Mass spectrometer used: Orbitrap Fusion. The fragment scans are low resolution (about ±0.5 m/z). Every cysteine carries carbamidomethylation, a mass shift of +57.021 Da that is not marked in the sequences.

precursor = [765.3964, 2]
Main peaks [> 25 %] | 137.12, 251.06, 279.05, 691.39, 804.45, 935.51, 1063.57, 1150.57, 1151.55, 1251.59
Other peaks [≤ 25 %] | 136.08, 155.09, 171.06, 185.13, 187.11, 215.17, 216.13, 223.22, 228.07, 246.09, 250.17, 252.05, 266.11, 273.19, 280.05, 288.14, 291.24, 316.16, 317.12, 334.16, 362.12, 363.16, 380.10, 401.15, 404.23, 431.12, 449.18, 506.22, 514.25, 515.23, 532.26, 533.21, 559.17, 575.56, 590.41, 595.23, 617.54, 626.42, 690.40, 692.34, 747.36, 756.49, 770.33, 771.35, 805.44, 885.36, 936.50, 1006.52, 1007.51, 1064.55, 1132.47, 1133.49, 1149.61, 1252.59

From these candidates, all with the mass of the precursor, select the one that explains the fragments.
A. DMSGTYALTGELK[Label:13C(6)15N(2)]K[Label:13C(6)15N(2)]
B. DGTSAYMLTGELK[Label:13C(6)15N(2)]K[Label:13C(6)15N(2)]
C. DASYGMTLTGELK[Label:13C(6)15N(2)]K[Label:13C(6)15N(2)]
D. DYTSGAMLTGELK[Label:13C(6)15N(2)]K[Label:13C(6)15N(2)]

Result: D, DYTSGAMLTGELK[Label:13C(6)15N(2)]K[Label:13C(6)15N(2)]. Tally of matched b and y ions: 8 for A, 9 for B, 8 for C and 18 for D.

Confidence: 99%
Labelled peaks: [(136.08, "imm. Y"), (137.12, "y1-H2O"), (155.09, "y1"), (251.06, "a2"), (273.19, "y2-H2O"), (279.05, "b2"), (291.24, "y2"), (362.12, "b3-H2O"), (380.10, "b3"), (404.23, "y3"), (449.18, "b4-H2O"), (506.22, "b5-H2O"), (532.26, "y10^2"), (590.41, "y5"), (595.23, "b6"), (626.42, "y12^2"), (691.39, "y6"), (692.34, "y6 isotope"), (756.49, "parent-H2O^2"), (804.45, "y7"), (805.44, "y7 isotope"), (935.51, "y8"), (936.50, "y8 isotope"), (1006.52, "y9"), (1007.51, "y9 isotope"), (1063.57, "y10"), (1064.55, "y10 isotope"), (1150.57, "y11"), (1151.55, "y11 isotope"), (1251.59, "y12"), (1252.59, "y12 isotope")]